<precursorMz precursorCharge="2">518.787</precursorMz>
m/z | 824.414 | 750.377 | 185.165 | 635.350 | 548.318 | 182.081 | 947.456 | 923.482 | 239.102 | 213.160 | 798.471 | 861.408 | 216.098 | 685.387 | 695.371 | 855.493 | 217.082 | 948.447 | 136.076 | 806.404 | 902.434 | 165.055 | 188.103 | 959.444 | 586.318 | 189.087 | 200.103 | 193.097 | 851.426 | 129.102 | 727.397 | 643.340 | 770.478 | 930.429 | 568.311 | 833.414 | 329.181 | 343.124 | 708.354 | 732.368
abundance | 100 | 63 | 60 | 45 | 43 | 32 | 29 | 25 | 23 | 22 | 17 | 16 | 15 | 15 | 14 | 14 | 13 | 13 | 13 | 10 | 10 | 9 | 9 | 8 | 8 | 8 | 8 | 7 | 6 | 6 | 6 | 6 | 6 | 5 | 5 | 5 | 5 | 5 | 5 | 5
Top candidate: LVEKSQLGY 99%
Mods: none
Calculated monoisotopic mass: 1035.5601 Da
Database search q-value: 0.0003
Source protein: Probable ribonuclease ZC3H12C (ZC3H12C, Q9C0D7)
Residues: 875-883
Taxon: Homo sapiens
Precursor neutral mass: 1035.559 Da
Interpreted peaks:
- imm(Y), 136.076
- y1, 182.081
- a2, 185.165
- int(SQ-CO), 188.103
- b2, 213.160
- int(SQ), 216.098
- y2, 239.102
- int(SQL), 329.181
- b6, 685.387
- y6, 695.371
- a7, 770.478
- b7, 798.471
- y7-H2O, 806.404
- y7, 824.414
- b8, 855.493
- y8, 923.482

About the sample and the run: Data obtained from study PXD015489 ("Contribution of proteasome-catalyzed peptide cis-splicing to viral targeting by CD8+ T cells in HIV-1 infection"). Source organism: Homo sapiens. Conditions of this sample: strain: C8166; material: T cell line cells; treatment: uninfected; extract: HLA class I-bound peptides (W6/32 immunoprecipitation). Sample preparation did not include digestion with a protease. Source instrument: Orbitrap Fusion Lumos.